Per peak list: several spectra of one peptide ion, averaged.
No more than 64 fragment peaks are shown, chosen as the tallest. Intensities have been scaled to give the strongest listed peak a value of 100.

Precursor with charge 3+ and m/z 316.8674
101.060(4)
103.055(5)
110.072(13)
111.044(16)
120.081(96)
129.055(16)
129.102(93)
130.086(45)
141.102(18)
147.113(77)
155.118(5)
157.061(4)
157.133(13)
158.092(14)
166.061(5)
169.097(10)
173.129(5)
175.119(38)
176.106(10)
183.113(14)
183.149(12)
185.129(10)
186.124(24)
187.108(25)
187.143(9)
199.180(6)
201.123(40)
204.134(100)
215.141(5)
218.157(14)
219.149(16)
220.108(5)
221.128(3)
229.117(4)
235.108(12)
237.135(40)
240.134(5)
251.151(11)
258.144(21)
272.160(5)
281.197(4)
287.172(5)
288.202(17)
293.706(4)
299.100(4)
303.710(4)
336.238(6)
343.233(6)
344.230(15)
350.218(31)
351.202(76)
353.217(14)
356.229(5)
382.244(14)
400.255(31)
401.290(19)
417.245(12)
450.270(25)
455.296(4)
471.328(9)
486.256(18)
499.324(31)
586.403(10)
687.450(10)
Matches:
* KTIGVVFGK	99%
Mods: none
Elemental formula: C45H77N11O11
Bond coverage: 6 of 8
Protein match: Trifunctional NAD biosynthesis/regulator protein NadR (nadR, P27278)
Species: Escherichia coli
Order taken from the database: K1-I3
What each peak is: 204.134 y2; 120.081 immonium F; 129.102 y1-H2O; 147.113 y1; 351.202 y3; 130.086 y1-NH3; 499.324 b5; 400.255 b4; 187.108 y2-NH3; 450.270 y4; 186.124 y2-H2O; 382.244 b4-H2O; 176.106 y3++; 471.328 a5; 187.143 TI-CO internal; 343.233 b3; 215.141 TI internal; 272.160 TIG internal

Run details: Sample species: Escherichia coli. Fragmented by HCD.